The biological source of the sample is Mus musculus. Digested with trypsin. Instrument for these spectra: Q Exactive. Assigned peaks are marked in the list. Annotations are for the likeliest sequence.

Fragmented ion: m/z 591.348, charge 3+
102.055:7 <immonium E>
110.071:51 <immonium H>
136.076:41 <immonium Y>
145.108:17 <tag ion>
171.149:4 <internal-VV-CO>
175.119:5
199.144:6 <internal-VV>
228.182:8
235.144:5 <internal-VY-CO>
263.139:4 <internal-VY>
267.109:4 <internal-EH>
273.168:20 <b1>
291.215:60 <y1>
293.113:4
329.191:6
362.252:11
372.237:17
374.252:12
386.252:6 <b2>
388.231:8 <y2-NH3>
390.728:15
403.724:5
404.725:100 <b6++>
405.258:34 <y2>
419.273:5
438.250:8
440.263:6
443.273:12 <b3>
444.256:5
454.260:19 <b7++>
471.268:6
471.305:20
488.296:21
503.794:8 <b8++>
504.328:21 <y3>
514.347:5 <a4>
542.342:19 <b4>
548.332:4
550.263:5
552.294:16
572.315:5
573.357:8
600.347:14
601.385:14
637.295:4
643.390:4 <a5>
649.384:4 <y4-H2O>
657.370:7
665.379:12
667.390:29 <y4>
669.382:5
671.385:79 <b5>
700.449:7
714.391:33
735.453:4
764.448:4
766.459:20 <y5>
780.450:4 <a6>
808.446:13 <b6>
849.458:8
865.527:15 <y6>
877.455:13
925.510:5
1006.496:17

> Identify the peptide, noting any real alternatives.
#1 [iTRAQ4plex]-QIGVEHVVVYVNK[iTRAQ4plex] (prob. 99%)

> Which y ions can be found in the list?
y1, y2, y3, y4, y5 and y6.